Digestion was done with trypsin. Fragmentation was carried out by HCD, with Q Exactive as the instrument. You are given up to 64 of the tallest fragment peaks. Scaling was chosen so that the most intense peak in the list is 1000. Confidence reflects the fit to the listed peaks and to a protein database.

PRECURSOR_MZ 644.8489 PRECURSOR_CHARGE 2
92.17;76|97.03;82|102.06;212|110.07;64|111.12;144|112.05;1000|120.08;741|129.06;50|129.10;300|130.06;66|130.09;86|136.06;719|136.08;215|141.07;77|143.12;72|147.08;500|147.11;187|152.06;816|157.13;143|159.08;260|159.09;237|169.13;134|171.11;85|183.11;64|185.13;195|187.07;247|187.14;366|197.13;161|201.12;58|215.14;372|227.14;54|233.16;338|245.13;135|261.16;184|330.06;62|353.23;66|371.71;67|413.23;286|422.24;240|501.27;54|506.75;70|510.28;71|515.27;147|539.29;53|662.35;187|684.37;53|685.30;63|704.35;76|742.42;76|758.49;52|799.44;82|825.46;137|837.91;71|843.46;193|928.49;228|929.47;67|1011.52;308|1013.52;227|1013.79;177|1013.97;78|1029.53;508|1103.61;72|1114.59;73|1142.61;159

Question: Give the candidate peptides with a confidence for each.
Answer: GEPVRFLETLAG (99%)

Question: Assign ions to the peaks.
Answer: 102.06: immonium E; 120.08: immonium F; 129.06: y2-H2O; 147.08: y2; 159.08: a2; 187.07: b2; 353.23: internal PVR; 515.27: b9++; 539.29: b5; 742.42: internal PVRFLE; 799.44: b7; 928.49: b8; 1011.52: b9-H2O; 1029.53: b9; 1142.61: b10

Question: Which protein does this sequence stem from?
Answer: Dihydroorotase (CCNA_00392, A0A0H3C5S1), residues 433 to 444.